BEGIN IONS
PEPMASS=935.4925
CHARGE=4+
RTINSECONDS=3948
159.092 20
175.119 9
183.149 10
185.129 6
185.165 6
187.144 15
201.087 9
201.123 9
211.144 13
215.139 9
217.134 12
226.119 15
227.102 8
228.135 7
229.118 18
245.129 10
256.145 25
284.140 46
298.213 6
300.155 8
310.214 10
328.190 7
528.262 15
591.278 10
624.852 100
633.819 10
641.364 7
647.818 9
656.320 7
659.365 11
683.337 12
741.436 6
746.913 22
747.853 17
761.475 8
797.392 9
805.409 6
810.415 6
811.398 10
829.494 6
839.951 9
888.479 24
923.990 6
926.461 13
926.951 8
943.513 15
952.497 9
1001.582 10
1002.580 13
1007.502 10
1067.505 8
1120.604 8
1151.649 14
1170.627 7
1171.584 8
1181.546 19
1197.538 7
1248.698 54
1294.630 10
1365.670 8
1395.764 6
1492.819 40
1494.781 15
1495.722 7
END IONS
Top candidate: IDVFSKDFDNIAEVELGAPWPFPPLEATATLAHK - 0.90
Modified residues: none
Precursor error: +11.4 ppm
Bonds covered: 17 of 33
Peak annotations:
* 159.092 = immonium W
* 183.149 = int. PL-CO
* 185.129 = int. IA
* 187.144 = int. TL-CO
* 201.087 = int. AE
* 201.123 = a2
* 211.144 = int. PL
* 215.139 = int. TL
* 217.134 = int. PF-CO
* 226.119 = int. GAP
* 228.135 = int. NI
* 229.118 = b2
* 245.129 = int. PF
* 256.145 = int. PW-CO
* 284.140 = int. PW
* 300.155 = int. AEV
* 328.190 = b3
* 528.262 = int. PWPF
* 591.278 = b10 2+
* 624.852 = y12 2+
* 647.818 = b11 2+
* 683.337 = b12 2+
* 746.913 = y14 2+
* 747.853 = b13 2+
* 797.392 = b14 2+
* 805.409 = b7
* 839.951 = y15 2+
* 888.479 = y16 2+
* 923.990 = y17 2+
* 943.513 = y18-H2O 2+
* 952.497 = y18 2+
* 1067.505 = b9
* 1151.649 = y11
* 1181.546 = b10
* 1248.698 = y12
* 1294.630 = b11
* 1365.670 = b12
* 1395.764 = y13
* 1492.819 = y14

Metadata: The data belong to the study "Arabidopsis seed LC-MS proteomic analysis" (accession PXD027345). The sample analysed here came from Arabidopsis thaliana. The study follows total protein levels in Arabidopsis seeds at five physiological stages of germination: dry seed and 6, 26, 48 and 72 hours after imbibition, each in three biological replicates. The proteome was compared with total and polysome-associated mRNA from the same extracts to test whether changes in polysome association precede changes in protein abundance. Digestion: trypsin. Instrument: Q Exactive HF; fragmentation: HCD.